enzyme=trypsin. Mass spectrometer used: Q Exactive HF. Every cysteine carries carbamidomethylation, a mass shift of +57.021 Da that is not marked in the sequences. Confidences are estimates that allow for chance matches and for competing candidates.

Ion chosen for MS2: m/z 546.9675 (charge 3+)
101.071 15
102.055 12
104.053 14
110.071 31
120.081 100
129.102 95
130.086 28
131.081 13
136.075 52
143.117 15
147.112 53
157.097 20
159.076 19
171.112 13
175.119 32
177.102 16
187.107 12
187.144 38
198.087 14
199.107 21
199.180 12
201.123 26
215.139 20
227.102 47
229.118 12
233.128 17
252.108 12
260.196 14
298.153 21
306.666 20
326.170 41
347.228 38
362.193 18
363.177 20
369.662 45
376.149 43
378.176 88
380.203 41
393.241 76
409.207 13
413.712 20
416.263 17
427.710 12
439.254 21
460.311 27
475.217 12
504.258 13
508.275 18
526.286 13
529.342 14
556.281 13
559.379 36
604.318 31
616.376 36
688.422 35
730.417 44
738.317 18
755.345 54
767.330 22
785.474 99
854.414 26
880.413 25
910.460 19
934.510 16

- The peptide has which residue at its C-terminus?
  Lysine, symbol K.

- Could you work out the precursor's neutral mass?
  The expression (m/z − 1.00728) × 3 evaluates to 1637.881 Da.

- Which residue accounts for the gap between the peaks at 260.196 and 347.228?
  The distance between the peaks is 87.032, which fits the residue mass of serine (S), 87.032.

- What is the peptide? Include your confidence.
  KNHPYDVPEVISLK
Posterior probability: 0.99

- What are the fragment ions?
  147.112 = y1, 260.196 = y2, 347.228 = y3, 460.311 = y4, 559.379 = y5, 688.422 = y6, 785.474 = y7, 393.241 = y7(2+), 380.203 = b3, 755.345 = b6, 378.176 = b6(2+), 854.414 = b7, 427.710 = b7(2+), 129.102 = y1-H2O, 130.086 = y1-NH3, 362.193 = b3-H2O, 363.177 = b3-NH3, 738.317 = b6-NH3, 369.662 = b6-NH3(2+), 199.107 = int(PE-CO), 201.123 = int(IS), 227.102 = int(PE), 229.118 = int(EV), 252.108 = int(NH), 326.170 = int(VPE), 376.149 = int(PYD), 439.254 = int(PEVI), 475.217 = int(PYDV), 526.286 = int(PEVIS), 102.055 = immonium E, 110.071 = immonium H, 136.075 = immonium Y

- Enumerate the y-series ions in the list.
  y1, y2, y3, y4, y5, y6 and y7.

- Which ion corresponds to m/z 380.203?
  m/z 380.203: b3, the first 3 residues (KNH), charge 1+.

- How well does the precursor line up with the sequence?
  Against the calculated m/z of 546.9665, the error is +1.8 ppm.